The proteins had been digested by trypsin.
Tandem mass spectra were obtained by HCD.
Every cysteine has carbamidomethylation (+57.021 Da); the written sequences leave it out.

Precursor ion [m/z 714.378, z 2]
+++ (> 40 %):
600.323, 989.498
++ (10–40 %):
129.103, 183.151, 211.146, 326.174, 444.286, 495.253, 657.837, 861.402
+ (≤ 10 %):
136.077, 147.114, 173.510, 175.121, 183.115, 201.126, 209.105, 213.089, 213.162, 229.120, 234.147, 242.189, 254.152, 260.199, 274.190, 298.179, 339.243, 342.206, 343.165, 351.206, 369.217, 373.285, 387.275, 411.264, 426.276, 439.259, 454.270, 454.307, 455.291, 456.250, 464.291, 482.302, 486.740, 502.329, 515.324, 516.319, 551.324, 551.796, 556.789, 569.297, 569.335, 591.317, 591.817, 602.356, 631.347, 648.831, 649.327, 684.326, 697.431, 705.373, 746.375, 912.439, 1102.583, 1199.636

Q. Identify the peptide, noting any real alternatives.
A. LDPIKDDDELVR
Reliability: confident, 99%

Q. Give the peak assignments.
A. y_1 = 175.12, y_2 = 274.19, y_3 = 387.28, y_4 = 516.32, y_5 = 631.35, y_6 = 746.38, y_7 = 861.40, y_8 = 989.50, y_8^2+ = 495.25, y_9 = 1102.58, y_9^2+ = 551.80, y_10 = 1199.64, y_10^2+ = 600.32, y_11^2+ = 657.84, b_2 = 229.12, b_3 = 326.17, b_4 = 439.26, b_8 = 912.44, y_8-NH3^2+ = 486.74, y_10-H2O^2+ = 591.32, y_11-H2O^2+ = 648.83, y_11-NH3^2+ = 649.33, a_2 = 201.13, a_3 = 298.18, a_4 = 411.26, precursor-H2O^2+ = 705.37, internal-PI-CO = 183.15, internal-PI = 211.15, internal-DP = 213.09, internal-LV = 213.16, internal-IK = 242.19, internal-PIK = 339.24, internal-ELV = 342.21, internal-DPIK = 454.27, internal-PIKDD = 569.30, internal-PIKDDD = 684.33, y_10-H2O^2+ iso1 = 591.82

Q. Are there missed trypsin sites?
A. 1; cleavage was missed after K5.

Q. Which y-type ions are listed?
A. y1, y2, y3, y4, y5, y6, y7, y8, y9, y10 and y11.